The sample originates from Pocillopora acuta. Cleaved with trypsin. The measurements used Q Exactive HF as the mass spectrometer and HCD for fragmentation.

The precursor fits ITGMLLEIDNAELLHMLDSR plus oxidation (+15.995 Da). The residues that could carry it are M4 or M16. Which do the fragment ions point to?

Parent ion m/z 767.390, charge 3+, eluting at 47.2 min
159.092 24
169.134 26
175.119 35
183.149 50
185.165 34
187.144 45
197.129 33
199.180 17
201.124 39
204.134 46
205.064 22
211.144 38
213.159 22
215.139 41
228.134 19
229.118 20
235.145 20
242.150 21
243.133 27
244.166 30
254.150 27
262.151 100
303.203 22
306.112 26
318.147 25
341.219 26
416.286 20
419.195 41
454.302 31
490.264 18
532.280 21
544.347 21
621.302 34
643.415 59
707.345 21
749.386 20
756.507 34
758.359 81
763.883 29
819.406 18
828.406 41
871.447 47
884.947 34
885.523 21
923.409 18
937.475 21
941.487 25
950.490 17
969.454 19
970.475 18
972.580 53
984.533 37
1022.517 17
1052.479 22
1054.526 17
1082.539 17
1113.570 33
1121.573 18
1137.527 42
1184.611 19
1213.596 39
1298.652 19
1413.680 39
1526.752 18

Localized to M4: ITGM[+15.9949]LLEIDNAELLHMLDSR. Judged by b4 at 419.195, y6 at 758.359 and y7 at 871.447, the fit is to M4 and not to M16.

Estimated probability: 0.99
Peak identities: 175.119 -> y1, 262.151 -> y2, 490.264 -> y4, 621.302 -> y5, 758.359 -> y6, 871.447 -> y7, 984.533 -> y8, 1113.570 -> y9, 1184.611 -> y10, 1298.652 -> y11, 1413.680 -> y12, 707.345 -> y12(2+), 1526.752 -> y13, 763.883 -> y13(2+), 828.406 -> y14(2+), 884.947 -> y15(2+), 941.487 -> y16(2+), 215.139 -> b2, 419.195 -> b4, 532.280 -> b5, 819.406 -> y14-H2O(2+), 197.129 -> b2-H2O, 254.150 -> b3-H2O, 1054.526 -> b19-H2O(2+), 187.144 -> a2, 244.166 -> a3, 201.124 -> internal-ID-CO, 205.064 -> internal-GM[+15.9949], 229.118 -> internal-ID, 243.133 -> internal-LE, 306.112 -> internal-TGM[+15.9949], 318.147 -> internal-GM[+15.9949]L